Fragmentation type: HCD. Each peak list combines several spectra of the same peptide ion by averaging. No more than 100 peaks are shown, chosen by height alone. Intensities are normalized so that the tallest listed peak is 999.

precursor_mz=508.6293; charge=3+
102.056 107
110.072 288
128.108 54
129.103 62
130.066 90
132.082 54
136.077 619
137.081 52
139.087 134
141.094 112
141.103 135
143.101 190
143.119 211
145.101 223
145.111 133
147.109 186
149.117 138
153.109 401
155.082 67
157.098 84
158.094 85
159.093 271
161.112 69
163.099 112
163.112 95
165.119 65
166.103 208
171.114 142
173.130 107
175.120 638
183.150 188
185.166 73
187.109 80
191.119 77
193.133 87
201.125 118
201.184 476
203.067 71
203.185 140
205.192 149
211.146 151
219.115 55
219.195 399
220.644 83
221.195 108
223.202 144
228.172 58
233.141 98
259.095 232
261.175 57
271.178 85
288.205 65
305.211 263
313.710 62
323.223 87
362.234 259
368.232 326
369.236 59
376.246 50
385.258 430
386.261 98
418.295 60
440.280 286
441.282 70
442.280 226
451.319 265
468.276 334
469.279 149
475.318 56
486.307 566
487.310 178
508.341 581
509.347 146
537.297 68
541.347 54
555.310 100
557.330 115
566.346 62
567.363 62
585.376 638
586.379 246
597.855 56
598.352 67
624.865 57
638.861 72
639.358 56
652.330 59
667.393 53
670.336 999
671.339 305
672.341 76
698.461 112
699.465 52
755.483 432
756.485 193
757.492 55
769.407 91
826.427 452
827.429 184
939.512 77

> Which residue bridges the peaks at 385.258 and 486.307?
The observed gap, 101.049, agrees with the residue mass of threonine (T), 101.048.

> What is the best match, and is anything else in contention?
{"[iTRAQ8plex]-YSDVGLVTPLR": "confident"}

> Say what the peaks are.
129.103	int. VG-CO
136.077	immonium Y
137.081	immonium Y isotope
143.119	int. GL-CO
157.098	int. VG
158.094	y1-NH3
171.114	int. GL
173.130	int. VT-CO
175.120	y1
183.150	int. PL-CO
193.133	y3^2
201.125	int. VT
203.067	int. SD
211.146	int. PL
271.178	y2-NH3
288.205	y2
305.211	tag ion
368.232	y3-NH3
369.236	y3-NH3 isotope
385.258	y3
386.261	y3 isotope
440.280	a1
441.282	a1 isotope
468.276	b1
469.279	b1 isotope
486.307	y4
487.310	y4 isotope
537.297	b2-H2O
555.310	b2
567.363	y5-H2O
585.376	y5
586.379	y5 isotope
652.330	b3-H2O
670.336	b3
671.339	b3 isotope
672.341	b3 2nd isotope
698.461	y6
699.465	y6 isotope
755.483	y7
756.485	y7 isotope
757.492	y7 2nd isotope
769.407	b4
826.427	b5
827.429	b5 isotope
939.512	b6

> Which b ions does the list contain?
b1, b2, b3, b4, b5 and b6.